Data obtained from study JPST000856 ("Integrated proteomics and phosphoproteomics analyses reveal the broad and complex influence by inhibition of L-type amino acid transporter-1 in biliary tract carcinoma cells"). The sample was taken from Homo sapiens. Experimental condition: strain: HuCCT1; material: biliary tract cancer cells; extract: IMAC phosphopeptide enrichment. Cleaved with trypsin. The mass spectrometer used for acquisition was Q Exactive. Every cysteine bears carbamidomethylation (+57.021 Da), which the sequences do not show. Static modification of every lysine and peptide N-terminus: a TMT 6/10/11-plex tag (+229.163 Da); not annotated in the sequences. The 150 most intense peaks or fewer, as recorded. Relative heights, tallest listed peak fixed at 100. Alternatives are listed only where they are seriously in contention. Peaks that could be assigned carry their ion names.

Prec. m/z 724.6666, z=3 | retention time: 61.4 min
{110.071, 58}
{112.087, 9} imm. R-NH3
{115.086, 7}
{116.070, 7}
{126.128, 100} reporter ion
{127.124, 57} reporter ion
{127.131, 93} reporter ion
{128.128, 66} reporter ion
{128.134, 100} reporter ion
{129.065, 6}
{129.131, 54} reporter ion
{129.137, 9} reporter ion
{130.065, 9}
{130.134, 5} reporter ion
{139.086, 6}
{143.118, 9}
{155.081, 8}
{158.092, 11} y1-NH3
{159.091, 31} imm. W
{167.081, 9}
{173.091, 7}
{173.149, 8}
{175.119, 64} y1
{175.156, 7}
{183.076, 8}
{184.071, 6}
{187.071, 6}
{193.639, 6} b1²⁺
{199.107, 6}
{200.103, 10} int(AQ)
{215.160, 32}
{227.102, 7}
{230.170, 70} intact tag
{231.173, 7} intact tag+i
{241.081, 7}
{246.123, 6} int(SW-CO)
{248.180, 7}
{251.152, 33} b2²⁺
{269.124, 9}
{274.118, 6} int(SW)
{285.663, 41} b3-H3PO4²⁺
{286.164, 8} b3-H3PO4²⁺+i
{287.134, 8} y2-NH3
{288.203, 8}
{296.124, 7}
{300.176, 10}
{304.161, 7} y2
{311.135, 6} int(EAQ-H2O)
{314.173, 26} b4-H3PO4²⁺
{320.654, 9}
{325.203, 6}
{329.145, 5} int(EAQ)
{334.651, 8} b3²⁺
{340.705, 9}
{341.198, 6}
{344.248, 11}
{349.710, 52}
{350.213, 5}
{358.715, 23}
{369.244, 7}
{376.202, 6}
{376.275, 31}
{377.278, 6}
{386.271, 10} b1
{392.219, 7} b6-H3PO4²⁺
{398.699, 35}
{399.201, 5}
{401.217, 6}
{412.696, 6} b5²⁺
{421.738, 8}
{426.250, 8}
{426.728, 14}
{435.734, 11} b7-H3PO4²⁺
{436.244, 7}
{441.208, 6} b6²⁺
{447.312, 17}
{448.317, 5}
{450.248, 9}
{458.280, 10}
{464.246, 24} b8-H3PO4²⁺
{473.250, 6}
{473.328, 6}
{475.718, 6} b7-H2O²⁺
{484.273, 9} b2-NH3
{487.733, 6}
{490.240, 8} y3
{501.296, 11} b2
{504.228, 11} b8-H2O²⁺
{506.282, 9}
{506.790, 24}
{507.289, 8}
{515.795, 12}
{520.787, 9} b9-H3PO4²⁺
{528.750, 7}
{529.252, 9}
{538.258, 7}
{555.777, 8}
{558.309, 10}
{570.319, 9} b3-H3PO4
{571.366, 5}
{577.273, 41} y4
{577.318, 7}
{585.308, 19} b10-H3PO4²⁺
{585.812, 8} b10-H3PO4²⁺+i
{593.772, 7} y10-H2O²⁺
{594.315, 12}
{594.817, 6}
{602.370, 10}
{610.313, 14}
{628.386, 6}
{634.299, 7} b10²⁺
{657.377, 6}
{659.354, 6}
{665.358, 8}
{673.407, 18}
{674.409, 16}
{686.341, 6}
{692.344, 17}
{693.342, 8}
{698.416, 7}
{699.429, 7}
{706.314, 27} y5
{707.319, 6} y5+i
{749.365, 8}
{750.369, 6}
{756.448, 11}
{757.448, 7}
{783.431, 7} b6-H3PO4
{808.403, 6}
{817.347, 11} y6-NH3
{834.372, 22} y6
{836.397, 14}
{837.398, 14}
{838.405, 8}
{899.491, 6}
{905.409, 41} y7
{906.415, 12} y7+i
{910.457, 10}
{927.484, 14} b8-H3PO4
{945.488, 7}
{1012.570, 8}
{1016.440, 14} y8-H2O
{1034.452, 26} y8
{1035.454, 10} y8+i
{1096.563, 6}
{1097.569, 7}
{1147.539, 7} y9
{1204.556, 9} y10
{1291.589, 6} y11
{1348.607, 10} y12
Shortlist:
1. RDS[+79.9663]GVGSGLEAQESWER	0.99
Modified residues: phosphorylation on S3; Molecular formula: C84[13C]4H140N26[15N]O35P; Calculated mass: 2170.9847 Da; Precursor mass error: -3.1 ppm; Matched intensity: 58%; Backbone bonds with an ion: 15 of 16; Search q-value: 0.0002; Protein: Sterol regulatory element-binding protein cleavage-activating protein (SCAP, Q12770); Location: 820-836; Residues the ladder does not order: G4-V5